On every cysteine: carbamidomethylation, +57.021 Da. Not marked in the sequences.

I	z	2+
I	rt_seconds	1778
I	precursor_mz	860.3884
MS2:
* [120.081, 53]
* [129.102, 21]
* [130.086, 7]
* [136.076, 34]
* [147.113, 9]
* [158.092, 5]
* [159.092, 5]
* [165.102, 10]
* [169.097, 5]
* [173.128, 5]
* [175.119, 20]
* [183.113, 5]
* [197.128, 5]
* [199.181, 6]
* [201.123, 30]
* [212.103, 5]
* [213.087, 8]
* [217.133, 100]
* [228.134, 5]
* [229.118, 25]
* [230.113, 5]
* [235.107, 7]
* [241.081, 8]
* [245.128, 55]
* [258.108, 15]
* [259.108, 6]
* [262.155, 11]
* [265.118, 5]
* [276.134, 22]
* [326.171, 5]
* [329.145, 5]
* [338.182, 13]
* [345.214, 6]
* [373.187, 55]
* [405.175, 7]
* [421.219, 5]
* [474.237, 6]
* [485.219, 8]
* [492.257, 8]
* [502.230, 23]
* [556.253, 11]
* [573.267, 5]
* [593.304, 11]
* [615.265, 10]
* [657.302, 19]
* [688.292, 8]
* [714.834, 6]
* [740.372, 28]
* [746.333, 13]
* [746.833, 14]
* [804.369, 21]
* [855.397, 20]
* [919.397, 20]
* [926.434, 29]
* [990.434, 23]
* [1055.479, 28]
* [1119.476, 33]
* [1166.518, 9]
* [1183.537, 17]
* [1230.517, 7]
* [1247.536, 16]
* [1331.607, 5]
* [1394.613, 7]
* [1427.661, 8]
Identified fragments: 175.119 (y(1) +R) | 338.182 (y(2) +Y) | 485.219 (y(3) +M(+15.99)) | 556.253 (y(4) +A) | 657.302 (y(5) +T) | 804.369 (y(6) +F) | 919.397 (y(7) +D) | 990.434 (y(8) +A) | 1119.476 (y(9) +E) | 1247.536 (y(10) +Q) | 1394.613 (y(11) +F) | 746.333 (y(12) 2+ +P) | 229.118 (b(2) +VE) | 326.171 (b(3) +P) | 158.092 (y(1)-NH3) | 421.219 (y(3)-CH4SO) | 492.257 (y(4)-CH4SO) | 593.304 (y(5)-CH4SO) | 740.372 (y(6)-CH4SO) | 855.397 (y(7)-CH4SO) | 926.434 (y(8)-CH4SO) | 1055.479 (y(9)-CH4SO) | 1183.537 (y(10)-CH4SO) | 1230.517 (y(10)-NH3) | 615.265 (y(10)-H2O 2+) | 1427.661 (y(12)-CH4SO) | 201.123 (a(2)) | 329.145 (internal QEA) | 373.187 (internal PFQ) | 405.175 (internal FQE) | 502.230 (internal EPFQ) | 573.267 (internal PFQEA) | 688.292 (internal PFQEAD) | 120.081 (immonium F) | 136.076 (immonium Y) | 746.833 (y(12) 2+ isotope)
Peptide call: VEPFQEADFTAM(+15.99)YR - 0.99
Modified residues: oxidation on M12
Molecular formula: C77H110N18O25S
Monoisotopic mass: 1718.7610 Da
Precursor mass error: +0.7 ppm
Intensity explained: 64%
Bonds covered: 12 of 13
Measured neutral mass: 1718.762 Da
Residues the ladder does not order: V1-E2

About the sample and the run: The proteins had been digested by trypsin. The peptide ions were fragmented by HCD; the mass spectrometer was Q Exactive.